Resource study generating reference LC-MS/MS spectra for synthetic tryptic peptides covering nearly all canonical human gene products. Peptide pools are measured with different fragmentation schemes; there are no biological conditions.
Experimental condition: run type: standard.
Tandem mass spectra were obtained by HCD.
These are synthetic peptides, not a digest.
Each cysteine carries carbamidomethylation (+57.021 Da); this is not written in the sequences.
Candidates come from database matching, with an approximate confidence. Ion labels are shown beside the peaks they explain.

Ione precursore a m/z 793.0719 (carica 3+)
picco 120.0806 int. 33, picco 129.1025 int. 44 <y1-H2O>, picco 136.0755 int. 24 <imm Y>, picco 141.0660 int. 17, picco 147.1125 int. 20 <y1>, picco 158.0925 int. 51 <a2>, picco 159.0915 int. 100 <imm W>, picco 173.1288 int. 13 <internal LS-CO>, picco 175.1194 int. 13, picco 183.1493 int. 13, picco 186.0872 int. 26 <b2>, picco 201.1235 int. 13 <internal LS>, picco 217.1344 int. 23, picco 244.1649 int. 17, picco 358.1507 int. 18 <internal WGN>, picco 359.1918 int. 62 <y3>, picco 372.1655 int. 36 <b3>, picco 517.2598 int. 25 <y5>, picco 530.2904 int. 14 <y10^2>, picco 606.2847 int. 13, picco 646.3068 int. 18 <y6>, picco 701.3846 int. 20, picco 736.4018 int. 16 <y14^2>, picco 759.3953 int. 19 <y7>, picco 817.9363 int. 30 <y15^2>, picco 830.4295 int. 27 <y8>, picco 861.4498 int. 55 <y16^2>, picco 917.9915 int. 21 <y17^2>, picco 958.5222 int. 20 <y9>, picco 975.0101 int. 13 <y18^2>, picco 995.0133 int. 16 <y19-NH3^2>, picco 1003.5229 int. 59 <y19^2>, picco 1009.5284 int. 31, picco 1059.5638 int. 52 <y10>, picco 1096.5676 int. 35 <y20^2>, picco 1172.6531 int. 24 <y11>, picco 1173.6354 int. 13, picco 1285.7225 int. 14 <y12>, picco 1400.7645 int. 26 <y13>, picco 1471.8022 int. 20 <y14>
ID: NAWGNLSYADLITKAIESAPDK
Match confidence: 99%
Modifications: none
Theoretical neutral mass: 2376.1961 Da
Bond coverage: 18 of 21
Observed mass: 2376.194 Da